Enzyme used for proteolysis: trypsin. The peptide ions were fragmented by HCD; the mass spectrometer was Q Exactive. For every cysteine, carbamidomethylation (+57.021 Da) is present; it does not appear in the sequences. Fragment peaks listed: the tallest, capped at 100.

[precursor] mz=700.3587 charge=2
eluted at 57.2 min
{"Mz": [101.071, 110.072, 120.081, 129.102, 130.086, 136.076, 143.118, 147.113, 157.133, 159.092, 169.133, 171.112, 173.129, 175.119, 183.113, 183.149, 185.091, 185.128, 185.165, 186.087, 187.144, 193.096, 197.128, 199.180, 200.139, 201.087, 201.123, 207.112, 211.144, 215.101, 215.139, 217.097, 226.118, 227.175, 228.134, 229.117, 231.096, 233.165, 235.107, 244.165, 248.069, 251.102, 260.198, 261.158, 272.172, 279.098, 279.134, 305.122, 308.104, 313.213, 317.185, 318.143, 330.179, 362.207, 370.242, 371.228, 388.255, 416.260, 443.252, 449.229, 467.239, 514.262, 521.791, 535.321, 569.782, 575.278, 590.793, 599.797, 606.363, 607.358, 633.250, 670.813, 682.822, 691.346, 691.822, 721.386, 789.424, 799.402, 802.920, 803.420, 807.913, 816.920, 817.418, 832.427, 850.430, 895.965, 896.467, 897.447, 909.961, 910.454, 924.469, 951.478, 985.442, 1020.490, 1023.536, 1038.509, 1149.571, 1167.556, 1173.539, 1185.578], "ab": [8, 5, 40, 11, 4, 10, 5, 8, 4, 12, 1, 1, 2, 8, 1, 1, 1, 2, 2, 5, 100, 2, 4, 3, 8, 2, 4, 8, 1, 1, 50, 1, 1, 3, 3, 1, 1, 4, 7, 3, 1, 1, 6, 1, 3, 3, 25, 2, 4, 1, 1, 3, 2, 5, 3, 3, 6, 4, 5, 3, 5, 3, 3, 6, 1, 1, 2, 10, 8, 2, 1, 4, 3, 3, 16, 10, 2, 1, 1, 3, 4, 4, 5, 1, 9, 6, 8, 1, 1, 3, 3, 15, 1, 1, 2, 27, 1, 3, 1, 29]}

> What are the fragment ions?
mz,ion
147.113,y1 +K
260.198,y2 +L
388.255,y3 +Q
535.321,y4 +F
606.363,y5 +A
721.386,y6 +D
850.430,y7 +E
951.478,y8 +T
1038.509,y9 +S
1185.578,y10 +F
215.139,b2 +TL
362.207,b3 +F
129.102,y1-H2O
130.086,y1-NH3
370.242,y3-H2O
371.228,y3-NH3
832.427,y7-H2O
467.239,y8-H2O++
1020.490,y9-H2O
197.128,b2-H2O
187.144,a2
207.112,int. FS-CO
217.097,int. FS-H2O
231.096,int. TE
233.165,int. LF-CO
235.107,int. FS
261.158,int. LF
101.071,immonium Q
120.081,immonium F

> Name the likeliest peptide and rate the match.
1) TLFSTEDAFQLK (confidence 0.99)

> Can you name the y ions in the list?
y1, y2, y3, y4, y5, y6, y7, y8, y9 and y10.

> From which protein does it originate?
Myosin-IB (PSYICH_LOCUS792, A0A9P0CFX6), residues 681 to 692.